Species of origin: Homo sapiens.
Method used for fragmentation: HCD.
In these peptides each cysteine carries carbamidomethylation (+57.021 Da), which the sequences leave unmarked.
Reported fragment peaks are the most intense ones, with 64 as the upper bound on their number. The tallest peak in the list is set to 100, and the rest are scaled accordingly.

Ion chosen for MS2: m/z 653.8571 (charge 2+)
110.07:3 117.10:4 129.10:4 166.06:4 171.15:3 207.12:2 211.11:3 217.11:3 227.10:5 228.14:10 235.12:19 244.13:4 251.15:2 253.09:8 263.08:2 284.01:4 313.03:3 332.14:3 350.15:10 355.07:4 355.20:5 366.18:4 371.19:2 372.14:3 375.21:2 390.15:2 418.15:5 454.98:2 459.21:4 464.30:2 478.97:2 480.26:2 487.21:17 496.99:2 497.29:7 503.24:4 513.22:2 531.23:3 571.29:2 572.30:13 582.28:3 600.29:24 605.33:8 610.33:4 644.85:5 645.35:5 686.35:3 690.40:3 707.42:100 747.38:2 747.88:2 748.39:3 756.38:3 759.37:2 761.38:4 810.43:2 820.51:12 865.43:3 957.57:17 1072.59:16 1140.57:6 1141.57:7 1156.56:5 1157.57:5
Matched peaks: y2 244.13, y4 497.29, y6 707.42, y7 820.51, y8 957.57, y9 1072.59, y10++ 605.33, b2 235.12, b3 350.15, b4 487.21, b5 600.29, b7 810.43, y2-NH3 227.10, y4-NH3 480.26, y6-NH3 690.40, b2-H2O 217.11, b3-H2O 332.14, b5-H2O 582.28, a2 207.12, a4 459.21, a5 572.30, precursor-H2O++ 644.85, int(HI) 251.15, int(HD) 253.09, int(DHI) 366.18, int(HDH) 390.15, int(PLPR) 464.30, int(HDHI) 503.24, immonium H 110.07, precursor-H2O++ iso1 645.35
Possible sequences:
  PHDHIPLPRPQ - 99%
Formula: C59H91N19O15 | Theoretical neutral mass: 1305.6942 Da | Precursor mass error: +4.2 ppm | Protein match: Beta-arrestin-2 (ARRB2, P32121) | Location: 349-359 | Organism: Homo sapiens | Residues the ladder does not order: P6-L7, P8-R9, P10-Q11